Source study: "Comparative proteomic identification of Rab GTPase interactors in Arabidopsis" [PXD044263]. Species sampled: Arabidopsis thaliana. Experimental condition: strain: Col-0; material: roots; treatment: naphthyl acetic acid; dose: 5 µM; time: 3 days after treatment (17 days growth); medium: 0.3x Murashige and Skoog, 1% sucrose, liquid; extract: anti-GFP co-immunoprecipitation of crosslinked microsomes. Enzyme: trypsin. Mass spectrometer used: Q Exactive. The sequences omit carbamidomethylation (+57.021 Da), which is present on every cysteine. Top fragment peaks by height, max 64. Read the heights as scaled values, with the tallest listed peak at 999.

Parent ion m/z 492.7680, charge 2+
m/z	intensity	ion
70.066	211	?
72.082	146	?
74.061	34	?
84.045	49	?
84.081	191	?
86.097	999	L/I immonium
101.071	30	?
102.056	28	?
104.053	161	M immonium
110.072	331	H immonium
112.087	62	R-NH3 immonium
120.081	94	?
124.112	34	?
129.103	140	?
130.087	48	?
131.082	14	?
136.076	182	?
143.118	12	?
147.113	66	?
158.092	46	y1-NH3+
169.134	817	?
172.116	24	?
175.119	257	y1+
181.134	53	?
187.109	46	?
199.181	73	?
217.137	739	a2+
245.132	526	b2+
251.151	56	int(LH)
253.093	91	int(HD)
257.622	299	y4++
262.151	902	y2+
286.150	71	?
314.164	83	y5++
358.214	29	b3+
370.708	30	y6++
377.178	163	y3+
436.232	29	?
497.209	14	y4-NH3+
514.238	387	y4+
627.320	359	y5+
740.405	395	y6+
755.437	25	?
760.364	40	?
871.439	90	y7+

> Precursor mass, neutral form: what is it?
Computed: 983.521 Da. Method: (m/z − 1.00728) × 2.

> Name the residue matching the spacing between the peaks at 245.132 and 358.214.
The residue mass of leucine or isoleucine (L/I) is 113.084, which matches the gap of 113.082.

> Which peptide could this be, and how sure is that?
LMLLHDSR
Confidence: secure, 99%

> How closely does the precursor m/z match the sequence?
-0.8 ppm, based on a calculated m/z of 492.7684.

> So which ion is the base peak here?
The m/z 86.097 peak is L/I immonium, meaning the immonium ion of leucine or isoleucine.

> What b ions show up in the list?
b2 and b3.